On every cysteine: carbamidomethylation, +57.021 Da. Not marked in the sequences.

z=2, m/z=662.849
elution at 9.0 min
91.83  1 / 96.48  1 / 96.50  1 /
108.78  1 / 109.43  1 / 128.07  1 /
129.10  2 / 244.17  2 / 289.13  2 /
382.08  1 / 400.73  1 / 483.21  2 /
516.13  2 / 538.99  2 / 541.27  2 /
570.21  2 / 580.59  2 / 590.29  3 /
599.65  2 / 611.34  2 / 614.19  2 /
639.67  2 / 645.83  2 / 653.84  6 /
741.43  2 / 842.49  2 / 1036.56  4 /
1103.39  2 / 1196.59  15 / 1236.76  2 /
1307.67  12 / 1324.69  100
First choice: KCGHTNNLRPK (high)
Modified residues: only the fixed ones
Molecular formula: C54H93N21O16S
Theoretical neutral mass: 1323.6830 Da
Share of listed intensity explained: 77%
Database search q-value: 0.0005
Order taken from the database: G3-H4, N6-R9, P10-K11
Assigned peaks:
y2+: 244.17
y6+: 741.43
y7+: 842.49
y9+: 1036.56
y10+: 1196.59
b2+: 289.13
b4+: 483.21
b9++: 541.27
y1-H2O+: 129.10
y10-NH3++: 590.29
p-H2O++: 653.84
p+: 1324.69

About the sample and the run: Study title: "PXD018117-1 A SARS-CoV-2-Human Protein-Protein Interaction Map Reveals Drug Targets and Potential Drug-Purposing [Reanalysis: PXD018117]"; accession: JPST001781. Digestion: trypsin. Spectra were acquired on Q Exactive Plus.